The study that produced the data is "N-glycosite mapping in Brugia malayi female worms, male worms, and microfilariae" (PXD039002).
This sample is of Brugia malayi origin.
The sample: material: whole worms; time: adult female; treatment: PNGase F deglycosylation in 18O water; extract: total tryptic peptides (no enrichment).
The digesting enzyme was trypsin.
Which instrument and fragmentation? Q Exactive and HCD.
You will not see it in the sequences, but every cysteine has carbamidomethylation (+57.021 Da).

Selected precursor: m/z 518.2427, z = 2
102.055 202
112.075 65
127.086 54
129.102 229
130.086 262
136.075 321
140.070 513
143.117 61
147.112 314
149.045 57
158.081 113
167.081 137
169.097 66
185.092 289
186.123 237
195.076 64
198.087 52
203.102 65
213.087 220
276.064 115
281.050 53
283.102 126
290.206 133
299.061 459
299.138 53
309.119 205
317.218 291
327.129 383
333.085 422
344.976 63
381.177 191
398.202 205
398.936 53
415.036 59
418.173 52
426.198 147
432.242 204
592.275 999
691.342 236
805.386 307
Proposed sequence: ETNVCDGIK
Probability: 0.99
Alternatives: n/a
Molecular formula: C41H70N12O17S; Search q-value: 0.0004; Order not shown by the fragments: E1-T2, G7-I8
Fragment assignments:
ion	m/z
y5	592.275
int(CDG)	333.085
b3-H2O	327.129
y1	147.112
y7	805.386
y3	317.218
y1-NH3	130.086
y6	691.342
y1-H2O	129.102
b2-H2O	213.087
y4	432.242
a1	102.055
b4-H2O	426.198
int(CD)	276.064
a2	203.102